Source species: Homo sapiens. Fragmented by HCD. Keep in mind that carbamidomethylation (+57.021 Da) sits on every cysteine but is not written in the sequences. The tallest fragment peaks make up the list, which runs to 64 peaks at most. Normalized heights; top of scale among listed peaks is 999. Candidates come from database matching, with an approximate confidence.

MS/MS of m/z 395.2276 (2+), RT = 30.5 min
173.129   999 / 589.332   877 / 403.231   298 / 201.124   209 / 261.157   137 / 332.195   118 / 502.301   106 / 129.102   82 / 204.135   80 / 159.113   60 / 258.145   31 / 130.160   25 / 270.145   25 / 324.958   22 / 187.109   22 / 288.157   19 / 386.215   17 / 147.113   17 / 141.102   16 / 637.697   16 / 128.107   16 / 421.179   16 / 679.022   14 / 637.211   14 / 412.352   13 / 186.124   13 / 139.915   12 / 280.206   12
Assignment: SLSVAAGGK (almost certain)
Mods: none; Mass error: +1.8 ppm; Intensity explained: 92%; Backbone bonds with an ion: 7 of 8; From protein: Charged multivesicular body protein 2a (CHMP2A, O43633); Position in protein: 188-196; Measured neutral mass: 788.441 Da; Residues the ladder does not order: S1-L2
Labelled peaks:
* 129.102 = y1-H2O
* 147.113 = y1
* 173.129 = a2
* 186.124 = y2-H2O
* 187.109 = y2-NH3
* 201.124 = b2
* 204.135 = y2
* 258.145 = int(SVA)
* 261.157 = y3
* 270.145 = b3-H2O
* 288.157 = b3
* 332.195 = y4
* 403.231 = y5
* 502.301 = y6
* 589.332 = y7